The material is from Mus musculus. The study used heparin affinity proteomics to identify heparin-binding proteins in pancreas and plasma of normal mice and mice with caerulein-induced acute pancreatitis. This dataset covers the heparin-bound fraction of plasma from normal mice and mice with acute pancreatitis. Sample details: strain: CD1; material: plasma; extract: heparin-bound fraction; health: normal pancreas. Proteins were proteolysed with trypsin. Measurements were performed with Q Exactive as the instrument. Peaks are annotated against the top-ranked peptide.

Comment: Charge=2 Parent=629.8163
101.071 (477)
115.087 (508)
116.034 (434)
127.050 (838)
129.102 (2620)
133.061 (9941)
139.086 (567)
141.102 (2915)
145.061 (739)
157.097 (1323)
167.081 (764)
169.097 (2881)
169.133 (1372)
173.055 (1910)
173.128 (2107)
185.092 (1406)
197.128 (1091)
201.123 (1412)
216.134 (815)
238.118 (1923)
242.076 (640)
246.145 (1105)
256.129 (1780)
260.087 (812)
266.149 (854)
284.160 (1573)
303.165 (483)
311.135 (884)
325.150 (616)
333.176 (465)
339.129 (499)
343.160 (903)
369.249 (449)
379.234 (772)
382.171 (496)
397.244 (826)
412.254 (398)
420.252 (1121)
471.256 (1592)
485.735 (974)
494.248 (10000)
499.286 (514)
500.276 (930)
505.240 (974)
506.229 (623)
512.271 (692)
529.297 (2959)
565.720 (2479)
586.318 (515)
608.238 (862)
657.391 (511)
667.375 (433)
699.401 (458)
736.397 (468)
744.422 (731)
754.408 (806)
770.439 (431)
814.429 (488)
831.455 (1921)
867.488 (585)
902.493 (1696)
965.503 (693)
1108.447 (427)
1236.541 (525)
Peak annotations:
133.061	y1
246.145	y2
333.176	y3
529.297	y5
657.391	y6
744.422	y7
831.455	y8
902.493	y9
500.276	y10^2
173.055	b2
260.087	b3
116.034	y1-NH3
512.271	y5-NH3
814.429	y8-NH3
242.076	b3-H2O
339.129	b4-H2O
145.061	a2
238.118	internal SPA-H2O
256.129	internal SPA
266.149	internal PVS-H2O
284.160	internal PVS
303.165	internal SSK
343.160	internal SPAS
397.244	internal PVSI
412.254	internal SKPV
471.256	internal PASSK
Assignment: GDSPASSKPVSIN (99%)
PTMs: none
Calculated monoisotopic mass: 1257.6201 Da
Share of listed intensity explained: 44%
Source protein: Fibronectin (Fn1, P11276)
Residues: 1615-1627
Measured neutral mass: 1257.618 Da
Termini: one end was not made by the enzyme